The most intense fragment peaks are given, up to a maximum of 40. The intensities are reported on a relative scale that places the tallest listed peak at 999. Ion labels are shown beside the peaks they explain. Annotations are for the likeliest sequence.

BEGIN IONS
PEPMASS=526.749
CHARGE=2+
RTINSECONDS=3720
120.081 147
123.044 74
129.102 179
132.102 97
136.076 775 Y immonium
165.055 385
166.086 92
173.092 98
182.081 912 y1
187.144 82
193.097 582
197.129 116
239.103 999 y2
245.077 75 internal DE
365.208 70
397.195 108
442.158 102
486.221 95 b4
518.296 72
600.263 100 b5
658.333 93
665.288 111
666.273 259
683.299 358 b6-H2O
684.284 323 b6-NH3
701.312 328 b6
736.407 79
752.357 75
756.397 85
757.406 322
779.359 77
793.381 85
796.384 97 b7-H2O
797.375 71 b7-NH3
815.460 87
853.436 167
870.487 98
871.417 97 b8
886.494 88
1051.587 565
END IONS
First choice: QLDENTIGY - confident
PTMs: none
Calculated mass: 1051.4822 Da
Matched intensity: 49%
Cleavages seen: 5 of 8
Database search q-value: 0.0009
Source protein: Pleckstrin homology domain-containing family A member 1 (PLEKHA1, Q9HB21)
Protein positions: 214-222
Observed mass: 1051.483 Da

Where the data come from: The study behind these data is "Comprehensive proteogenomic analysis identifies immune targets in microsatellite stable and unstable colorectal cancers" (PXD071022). The sample material stems from Homo sapiens. Enzyme field: none; sample not digested. MS used: Orbitrap Ascend.